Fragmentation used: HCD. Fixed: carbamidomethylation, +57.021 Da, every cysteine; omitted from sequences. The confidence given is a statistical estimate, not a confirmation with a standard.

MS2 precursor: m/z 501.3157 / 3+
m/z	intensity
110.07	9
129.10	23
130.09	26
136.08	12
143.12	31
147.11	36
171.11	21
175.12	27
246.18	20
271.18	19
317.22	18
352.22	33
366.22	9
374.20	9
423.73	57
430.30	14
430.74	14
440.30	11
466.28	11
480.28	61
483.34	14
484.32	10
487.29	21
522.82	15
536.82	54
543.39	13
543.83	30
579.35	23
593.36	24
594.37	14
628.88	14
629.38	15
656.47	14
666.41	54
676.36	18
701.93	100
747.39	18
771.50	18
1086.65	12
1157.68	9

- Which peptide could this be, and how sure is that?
  VALRPGHDLLLAVK (secure, 99%)

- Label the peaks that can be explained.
  immonium H = 110.07; y1-H2O = 129.10; y1-NH3 = 130.09; a2 = 143.12; y1 = 147.11; b2 = 171.11; y2 = 246.18; y3 = 317.22; b7++ = 366.22; b8++ = 423.73; y4 = 430.30; b4 = 440.30; b9++ = 480.28; y10-H2O++ = 522.82; b10++ = 536.82; y5 = 543.39; b11++ = 593.36; b6 = 594.37; b12++ = 628.88; b12++ M+1 = 629.38; y6 = 656.47; y12++ = 666.41; y13++ = 701.93; y7 = 771.50

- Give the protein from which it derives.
  Exocyst complex component 1 (EXOC1, Q9NV70), residues 317 to 330.